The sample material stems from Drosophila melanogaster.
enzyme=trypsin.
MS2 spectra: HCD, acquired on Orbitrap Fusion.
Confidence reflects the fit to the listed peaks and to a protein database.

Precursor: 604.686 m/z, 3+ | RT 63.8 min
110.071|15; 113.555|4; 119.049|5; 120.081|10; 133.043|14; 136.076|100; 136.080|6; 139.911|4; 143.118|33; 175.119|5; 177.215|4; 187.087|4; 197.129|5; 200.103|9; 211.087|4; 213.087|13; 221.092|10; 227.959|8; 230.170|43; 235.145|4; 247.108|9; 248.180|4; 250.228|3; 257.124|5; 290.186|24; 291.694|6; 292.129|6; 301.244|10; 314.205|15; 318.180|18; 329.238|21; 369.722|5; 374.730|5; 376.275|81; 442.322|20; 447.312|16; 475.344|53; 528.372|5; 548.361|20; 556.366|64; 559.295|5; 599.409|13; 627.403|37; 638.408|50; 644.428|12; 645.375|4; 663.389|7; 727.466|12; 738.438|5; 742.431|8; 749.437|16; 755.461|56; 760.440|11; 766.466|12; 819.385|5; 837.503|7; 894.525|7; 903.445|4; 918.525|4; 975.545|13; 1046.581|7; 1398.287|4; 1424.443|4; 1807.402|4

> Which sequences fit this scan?
[+229.1629]-VLNAQYGAQYVK[+229.1629]
Match confidence: confident

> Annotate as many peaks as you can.
376.275: y1, 475.344: y2, 638.408: y3, 766.466: y4, 837.503: y5, 894.525: y6, 329.238: b1, 442.322: b2, 556.366: b3, 627.403: b4, 755.461: b5, 918.525: b6, 975.545: b7, 1046.581: b8, 749.437: y4-NH3, 738.438: b5-NH3, 301.244: a1, 528.372: a3, 599.409: a4, 727.466: a5, 200.103: int AQ, 221.092: int YG, 257.124: int GAQ, 292.129: int QY, 136.076: imm. Y, 230.170: tag ion

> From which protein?
Apolipophorins (apolpp, Q9V496), residues 1791 to 1802.

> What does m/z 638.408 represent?
m/z 638.408 is due to y3, that is, the last 3 residues (YVK), charge 1+.

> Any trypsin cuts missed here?
No missed sites.

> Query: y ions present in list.
y1, y2, y3, y4, y5 and y6.